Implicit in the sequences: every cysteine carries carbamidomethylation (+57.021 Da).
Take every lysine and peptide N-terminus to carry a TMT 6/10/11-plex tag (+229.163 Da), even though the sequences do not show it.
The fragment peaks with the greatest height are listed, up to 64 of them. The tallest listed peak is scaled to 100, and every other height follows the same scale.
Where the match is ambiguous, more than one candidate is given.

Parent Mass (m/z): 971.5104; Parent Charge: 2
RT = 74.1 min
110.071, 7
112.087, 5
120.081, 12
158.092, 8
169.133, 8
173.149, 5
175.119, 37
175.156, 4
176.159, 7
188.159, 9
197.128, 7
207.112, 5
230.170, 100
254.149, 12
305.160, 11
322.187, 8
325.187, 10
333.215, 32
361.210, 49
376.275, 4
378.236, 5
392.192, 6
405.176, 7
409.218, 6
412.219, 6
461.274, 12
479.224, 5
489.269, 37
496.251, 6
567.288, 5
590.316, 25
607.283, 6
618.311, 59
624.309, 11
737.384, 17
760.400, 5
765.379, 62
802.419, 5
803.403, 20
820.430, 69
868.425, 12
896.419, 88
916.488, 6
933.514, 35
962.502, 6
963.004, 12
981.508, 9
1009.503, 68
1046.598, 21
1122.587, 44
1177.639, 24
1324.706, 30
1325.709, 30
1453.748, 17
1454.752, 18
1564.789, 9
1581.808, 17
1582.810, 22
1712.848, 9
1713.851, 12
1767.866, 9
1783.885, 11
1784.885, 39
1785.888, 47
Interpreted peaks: 112.09 = Imm-R-NH3; 120.08 = Imm-F; 158.09 = y1-NH3; 169.13 = internal PV-CO; 175.12 = y1; 197.13 = internal PV; 230.17 = whole tag; 254.15 = internal PVG; 305.16 = y2-NH3; 322.19 = y2; 325.19 = internal PVGA; 333.22 = a1; 361.21 = b1; 392.19 = y3-NH3; 405.18 = internal QEF; 409.22 = y3; 412.22 = internal PVGAS; 461.27 = a2; 479.22 = y4-NH3; 489.27 = b2; 496.25 = y4; 567.29 = y5; 590.32 = a3; 607.28 = y6-NH3; 618.31 = b3; 624.31 = y6; 737.38 = a4; 765.38 = b4; 802.42 = y8-H2O; 803.40 = y8-NH3; 820.43 = y8; 868.43 = a5; 896.42 = b5; 916.49 = y9-NH3; 933.51 = y9; 962.50 = prec-H2O++; 963.00 = prec-NH3++; 981.51 = a6; 1009.50 = b6; 1046.60 = y10; 1122.59 = b7; 1177.64 = y11; 1324.71 = y12; 1325.71 = y12 isotope; 1453.75 = y13; 1454.75 = y13 isotope; 1564.79 = y14-NH3; 1581.81 = y14; 1582.81 = y14 isotope
Leading candidate: MQEFMILPVGASSFR
Estimated confidence: 99%
Modified residues: only the fixed ones
Calculated mass: 1941.0055 Da
Error: +0.4 ppm
Intensity explained: 86%
Bond coverage: 13 of 14
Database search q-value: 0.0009
Termini: one end was not made by the enzyme
Residues whose order the peaks leave open: P8-V9

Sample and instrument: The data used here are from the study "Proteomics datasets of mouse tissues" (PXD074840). Organism(s): Mus musculus. Digestion was done with trypsin. Spectra were acquired by HCD fragmentation; the instrument was Orbitrap Exploris 240.